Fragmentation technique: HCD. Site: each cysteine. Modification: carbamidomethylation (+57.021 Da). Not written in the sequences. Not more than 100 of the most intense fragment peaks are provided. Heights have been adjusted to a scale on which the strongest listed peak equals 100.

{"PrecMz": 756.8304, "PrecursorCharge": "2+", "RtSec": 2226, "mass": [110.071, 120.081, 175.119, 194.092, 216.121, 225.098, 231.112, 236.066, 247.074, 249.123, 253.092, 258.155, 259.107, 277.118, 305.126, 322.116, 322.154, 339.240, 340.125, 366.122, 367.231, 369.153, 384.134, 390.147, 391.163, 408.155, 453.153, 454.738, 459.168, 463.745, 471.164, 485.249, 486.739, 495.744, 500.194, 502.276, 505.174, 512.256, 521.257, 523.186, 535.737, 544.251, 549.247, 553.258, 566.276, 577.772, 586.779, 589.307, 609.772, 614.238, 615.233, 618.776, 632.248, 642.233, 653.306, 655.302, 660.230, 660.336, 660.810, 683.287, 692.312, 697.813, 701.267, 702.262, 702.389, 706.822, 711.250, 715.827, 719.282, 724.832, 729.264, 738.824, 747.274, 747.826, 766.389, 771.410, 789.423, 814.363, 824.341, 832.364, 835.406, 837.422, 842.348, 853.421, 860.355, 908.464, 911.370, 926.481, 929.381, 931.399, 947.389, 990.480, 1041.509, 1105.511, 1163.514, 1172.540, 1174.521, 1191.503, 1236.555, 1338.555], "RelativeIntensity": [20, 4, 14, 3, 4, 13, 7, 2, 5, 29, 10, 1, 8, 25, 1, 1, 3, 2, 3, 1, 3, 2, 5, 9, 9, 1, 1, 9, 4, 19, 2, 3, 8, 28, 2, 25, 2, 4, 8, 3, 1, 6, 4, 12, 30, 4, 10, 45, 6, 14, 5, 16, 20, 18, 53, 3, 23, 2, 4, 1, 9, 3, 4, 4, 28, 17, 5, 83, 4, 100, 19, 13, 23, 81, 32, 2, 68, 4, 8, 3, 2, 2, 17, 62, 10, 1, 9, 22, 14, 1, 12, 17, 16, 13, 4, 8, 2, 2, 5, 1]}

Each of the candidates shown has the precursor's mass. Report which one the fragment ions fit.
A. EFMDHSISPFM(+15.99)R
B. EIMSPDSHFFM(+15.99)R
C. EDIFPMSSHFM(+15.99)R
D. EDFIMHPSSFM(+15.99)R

Chosen: A (EFMDHSISPFM(+15.99)R). A count of matched b and y ions gives 21 for A, 5 for B, 6 for C and 5 for D.

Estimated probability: 99%
Assigned peaks: p-CH4SO++ (724.832); p-H2O++ (747.826); y(7)-CH4SO (789.423); y(7) (853.421); y(5) (653.306); y(5)-CH4SO (589.307); y(6) (766.389); y(4) (566.276); a(2) (249.123); y(6)-CH4SO (702.389); y(8)++ (495.744); b(2) (277.118); y(4)-CH4SO (502.276); b(6) (747.274); y(8)-CH4SO (926.481); imm(H) (110.071); b(6)-H2O (729.264); y(8)-CH4SO++ (463.745); b(5)-H2O (642.233); y(8) (990.480); b(7)-H2O (842.348); y(10)++ (618.776); y(9)-CH4SO (1041.509); y(1) (175.119); b(8)-H2O (929.381); int HS (225.098); y(9) (1105.511); b(8) (947.389); y(9)++ (553.258); int DH (253.092); y(10)-CH4SO++ (586.779); b(7) (860.355); y(11)++ (692.312); b(3)-H2O (390.147); y(8)-H2O++ (486.739); y(9)-CH4SO++ (521.257); b(2)-H2O (259.107); y(10)-H2O++ (609.772); y(9)-H2O++ (544.251); y(10) (1236.555); int MD (247.074); int MDH (384.134); y(4)-NH3 (549.247); a(10) (1163.514); imm(F) (120.081); a(6) (719.282); int DHS (340.125); a(7) (832.364); b(4) (523.186); y(2) (322.154); y(7)-H2O (835.406); b(10) (1191.503); b(4)-H2O (505.174); int MDHS (471.164); y(2)-CH4SO (258.155); b(11) (1338.555); y(2)-NH3 (305.126); int DHS-H2O (322.116); b(3) (408.155)